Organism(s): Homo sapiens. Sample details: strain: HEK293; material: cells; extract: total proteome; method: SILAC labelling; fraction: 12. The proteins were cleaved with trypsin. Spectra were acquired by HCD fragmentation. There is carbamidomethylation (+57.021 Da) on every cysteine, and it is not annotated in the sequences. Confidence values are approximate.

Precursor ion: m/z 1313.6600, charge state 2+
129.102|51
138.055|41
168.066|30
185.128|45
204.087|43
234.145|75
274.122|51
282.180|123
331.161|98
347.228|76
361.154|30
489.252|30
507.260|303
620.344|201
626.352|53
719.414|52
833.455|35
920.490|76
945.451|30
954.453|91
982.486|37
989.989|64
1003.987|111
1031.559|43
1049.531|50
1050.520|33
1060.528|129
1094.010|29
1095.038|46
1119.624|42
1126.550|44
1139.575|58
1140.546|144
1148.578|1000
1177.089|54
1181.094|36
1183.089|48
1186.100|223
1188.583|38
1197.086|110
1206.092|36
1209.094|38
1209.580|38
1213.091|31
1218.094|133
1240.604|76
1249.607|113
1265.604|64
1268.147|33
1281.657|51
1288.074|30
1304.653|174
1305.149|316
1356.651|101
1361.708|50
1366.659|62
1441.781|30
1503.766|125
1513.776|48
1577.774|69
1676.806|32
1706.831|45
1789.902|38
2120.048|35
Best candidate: KSDPVVSYRETVSEESNVLCLSK
Confidence: high, 99%
Modifications: only the fixed ones; Elemental formula: C111H184N30O41S; Calculated monoisotopic mass: 2625.2956 Da; Bond coverage: 15 of 22; Protein match: Elongation factor 2 (EEF2, P13639)
Marked peaks: 129.10: y1-H2O, 234.15: y2, 274.12: int LC, 331.16: b3, 347.23: y3, 361.15: int CLS, 489.25: y4-H2O, 507.26: y4, 620.34: y5, 626.35: b6, 719.41: y6, 833.46: y7, 920.49: y8, 945.45: b17-H2O²⁺, 954.45: b17²⁺, 1003.99: b18²⁺, 1049.53: y9, 1050.52: y18²⁺, 1060.53: b19²⁺, 1139.58: y20-H2O²⁺, 1140.55: b20²⁺, 1148.58: y20²⁺, 1188.58: b21-NH3²⁺, 1197.09: b21²⁺, 1206.09: y21²⁺, 1240.60: b22²⁺, 1249.61: y22²⁺, 1265.60: y11, 1304.65: parent-H2O²⁺, 1305.15: parent-NH3²⁺, 1361.71: b12, 1577.77: b14, 1706.83: b15, 2120.05: b19